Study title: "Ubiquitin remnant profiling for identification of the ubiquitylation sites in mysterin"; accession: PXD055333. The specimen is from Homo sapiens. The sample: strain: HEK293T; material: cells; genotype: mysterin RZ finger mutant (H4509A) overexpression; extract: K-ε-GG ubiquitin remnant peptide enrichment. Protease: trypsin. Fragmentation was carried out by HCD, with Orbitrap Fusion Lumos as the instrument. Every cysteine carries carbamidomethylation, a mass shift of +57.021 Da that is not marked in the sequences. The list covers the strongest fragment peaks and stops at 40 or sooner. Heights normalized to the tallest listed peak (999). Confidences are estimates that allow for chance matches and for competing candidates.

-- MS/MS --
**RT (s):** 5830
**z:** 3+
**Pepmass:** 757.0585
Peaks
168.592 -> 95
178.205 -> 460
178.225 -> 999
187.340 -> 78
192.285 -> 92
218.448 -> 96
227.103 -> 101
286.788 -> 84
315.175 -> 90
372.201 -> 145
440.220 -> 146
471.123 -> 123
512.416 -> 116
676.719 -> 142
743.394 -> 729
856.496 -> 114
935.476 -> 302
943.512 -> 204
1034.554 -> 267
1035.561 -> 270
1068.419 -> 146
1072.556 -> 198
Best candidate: LGPGGLDPVEVYESLPEELQK (confidence 90%)
Mods: none
Calculated mass: 2268.1525 Da
Intensity explained: 42%
Cleavages seen: 5 of 20
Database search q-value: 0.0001
Protein: Hsp90 co-chaperone Cdc37 (CDC37, Q16543)
Species: Homo sapiens
Order taken from the database: L1-E10, S14-L15, P16-K21
What each peak is: y6 (743.394) | y6(2+) (372.201) | y8 (943.512) | y9 (1072.556) | b10 (935.476) | b11 (1034.554) | b11 13C (1035.561)